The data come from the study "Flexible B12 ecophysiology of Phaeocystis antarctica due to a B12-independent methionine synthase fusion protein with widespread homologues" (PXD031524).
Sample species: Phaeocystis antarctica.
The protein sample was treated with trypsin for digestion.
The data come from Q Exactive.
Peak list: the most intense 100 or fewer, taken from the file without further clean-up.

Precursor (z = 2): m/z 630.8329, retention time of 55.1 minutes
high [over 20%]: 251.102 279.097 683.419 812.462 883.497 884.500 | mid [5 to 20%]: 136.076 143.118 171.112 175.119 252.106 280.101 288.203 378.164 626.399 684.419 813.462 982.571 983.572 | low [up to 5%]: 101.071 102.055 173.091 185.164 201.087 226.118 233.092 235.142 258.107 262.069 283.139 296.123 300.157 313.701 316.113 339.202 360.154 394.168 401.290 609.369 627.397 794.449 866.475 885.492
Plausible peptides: {"DYVAEGPQILR": "near certain, 99%"}
PTMs: none
Chemical formula: C56H89N15O18
Explained intensity: 97%
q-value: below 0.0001
Organism: Phaeocystis antarctica
Order taken from the database: D1-Y2, P7-Q8
Annotated peaks:
  101.071 Q immonium
  102.055 E immonium
  136.076 Y immonium
  143.118 internal VA-CO
  171.112 internal VA
  173.091 internal AE-CO
  175.119 y1
  201.087 internal AE
  226.118 internal PQ
  251.102 a2
  252.106 a2 M+1
  258.107 internal AEG
  279.097 b2
  280.101 b2 M+1
  283.139 internal GPQ
  288.203 y2
  300.157 internal VAE
  313.701 y5(2+)
  339.202 internal PQI
  360.154 b3-H2O
  378.164 b3
  401.290 y3
  609.369 y5-NH3
  626.399 y5
  627.397 y5 M+1
  683.419 y6
  684.419 y6 M+1
  794.449 y7-H2O
  812.462 y7
  813.462 y7 M+1
  866.475 y8-NH3
  883.497 y8
  884.500 y8 M+1
  982.571 y9
  983.572 y9 M+1